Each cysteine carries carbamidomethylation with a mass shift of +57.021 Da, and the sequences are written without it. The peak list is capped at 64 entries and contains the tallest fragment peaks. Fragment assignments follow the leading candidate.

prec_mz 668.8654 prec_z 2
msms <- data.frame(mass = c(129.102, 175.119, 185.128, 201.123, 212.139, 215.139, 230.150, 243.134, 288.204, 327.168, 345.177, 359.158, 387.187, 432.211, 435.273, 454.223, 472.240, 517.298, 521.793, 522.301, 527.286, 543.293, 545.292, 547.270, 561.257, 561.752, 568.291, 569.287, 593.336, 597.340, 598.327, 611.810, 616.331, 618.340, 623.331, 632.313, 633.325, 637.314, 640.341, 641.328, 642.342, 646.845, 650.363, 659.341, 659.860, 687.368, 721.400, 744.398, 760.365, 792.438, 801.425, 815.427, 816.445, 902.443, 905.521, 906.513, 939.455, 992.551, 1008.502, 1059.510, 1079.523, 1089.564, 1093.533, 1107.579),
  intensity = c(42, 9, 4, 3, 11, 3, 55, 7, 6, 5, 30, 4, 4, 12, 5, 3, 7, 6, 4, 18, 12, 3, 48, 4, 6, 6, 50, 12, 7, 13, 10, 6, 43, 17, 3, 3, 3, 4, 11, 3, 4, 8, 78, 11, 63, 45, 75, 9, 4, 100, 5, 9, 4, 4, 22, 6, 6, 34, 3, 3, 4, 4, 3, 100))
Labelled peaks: 175.119 is y1; 288.204 is y2; 435.273 is y3; 522.301 is y4; 593.336 is y5; 650.363 is y6; 721.400 is y7; 792.438 is y8; 905.521 is y9; 992.551 is y10; 1107.579 is y11; 618.340 is y12 2+; 230.150 is b2; 345.177 is b3; 432.211 is b4; 545.292 is b5; 616.331 is b6; 687.368 is b7; 744.398 is b8; 815.427 is b9; 1089.564 is y11-H2O; 212.139 is b2-H2O; 327.168 is b3-H2O; 527.286 is b5-H2O; 598.327 is b6-H2O; 517.298 is a5; 659.860 is p-H2O 2+; 185.128 is internal-LA; 201.123 is internal-SL; 387.187 is internal-DSLA
Sequences that fit: {"TKDSLAAGASFLR": 0.99}
Theoretical neutral mass: 1335.7147 Da | Mass error: +1.2 ppm | Bond coverage: 12 of 12 | Measured neutral mass: 1335.716 Da | Order not fixed by the main ion series: none

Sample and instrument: Experimental condition: run type: standard. Fragmentation by HCD. These are synthetic peptides, not a digest.